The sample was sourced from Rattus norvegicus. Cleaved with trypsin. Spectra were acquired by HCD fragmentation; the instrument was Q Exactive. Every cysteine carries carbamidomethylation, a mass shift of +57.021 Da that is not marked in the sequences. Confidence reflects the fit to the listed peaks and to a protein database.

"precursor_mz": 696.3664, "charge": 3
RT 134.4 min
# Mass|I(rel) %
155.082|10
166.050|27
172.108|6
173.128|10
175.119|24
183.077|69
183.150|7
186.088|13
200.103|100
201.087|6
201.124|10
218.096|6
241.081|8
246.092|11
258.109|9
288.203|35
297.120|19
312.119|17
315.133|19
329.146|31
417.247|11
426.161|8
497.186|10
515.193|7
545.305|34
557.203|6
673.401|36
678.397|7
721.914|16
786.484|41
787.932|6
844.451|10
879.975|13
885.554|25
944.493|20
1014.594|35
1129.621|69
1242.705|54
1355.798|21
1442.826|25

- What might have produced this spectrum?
  1) AQEANMSLLDEVLKQEIR [secure, 99%]

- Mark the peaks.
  {"a2": 172.108, "int SL-28": 173.128, "y1": 175.119, "b2-17": 183.077, "int AN": 186.088, "b2": 200.103, "int EA": 201.087, "int SL": 201.124, "int NM-28": 218.096, "int NM": 246.092, "int QE": 258.109, "y2": 288.203, "int EAN-18": 297.120, "b3-17": 312.119, "int EAN": 315.133, "b3": 329.146, "y3": 417.247, "y4": 545.305, "y5": 673.401, "y11^2": 678.397, "y12^2": 721.914, "y6": 786.484, "y14^2": 844.451, "y15^2": 879.975, "y7": 885.554, "y16^2": 944.493, "y8": 1014.594, "y9": 1129.621, "y10": 1242.705, "y11": 1355.798, "y12": 1442.826}

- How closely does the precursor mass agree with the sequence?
  That is an error of +2.2 ppm, since the calculated m/z is 696.3649.